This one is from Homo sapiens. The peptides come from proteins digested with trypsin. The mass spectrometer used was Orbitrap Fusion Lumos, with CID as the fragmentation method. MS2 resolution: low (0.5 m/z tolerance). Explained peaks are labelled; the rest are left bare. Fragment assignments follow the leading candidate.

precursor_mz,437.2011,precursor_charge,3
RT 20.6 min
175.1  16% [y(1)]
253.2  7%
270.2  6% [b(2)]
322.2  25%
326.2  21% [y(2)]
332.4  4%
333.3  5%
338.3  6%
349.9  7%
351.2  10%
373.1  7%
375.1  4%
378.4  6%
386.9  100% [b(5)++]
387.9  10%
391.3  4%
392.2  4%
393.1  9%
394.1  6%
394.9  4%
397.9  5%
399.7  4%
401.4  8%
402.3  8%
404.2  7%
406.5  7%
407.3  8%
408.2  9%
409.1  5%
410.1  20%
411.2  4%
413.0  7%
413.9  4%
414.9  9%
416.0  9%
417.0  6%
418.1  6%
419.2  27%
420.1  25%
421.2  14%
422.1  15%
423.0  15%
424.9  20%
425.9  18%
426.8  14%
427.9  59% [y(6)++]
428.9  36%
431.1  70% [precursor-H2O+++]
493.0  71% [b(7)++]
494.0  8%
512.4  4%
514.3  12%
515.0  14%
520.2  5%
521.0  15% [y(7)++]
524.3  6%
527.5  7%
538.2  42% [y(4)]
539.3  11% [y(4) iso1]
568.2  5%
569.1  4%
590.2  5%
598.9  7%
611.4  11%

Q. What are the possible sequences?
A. IRWC[Carbamidomethyl]RPDC[Trioxidation]R, 90%

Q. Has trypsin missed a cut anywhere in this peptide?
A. Missed sites: 1, after R2.

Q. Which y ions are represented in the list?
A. y1, y2, y4, y6 and y7.

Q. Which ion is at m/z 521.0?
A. m/z 521.0, ion y(7)++, the last 7 residues (WCRPDCR), charge 2+.

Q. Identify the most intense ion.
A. It is b(5)++ at m/z 386.9: the first 5 residues (IRWCR), charge 2+.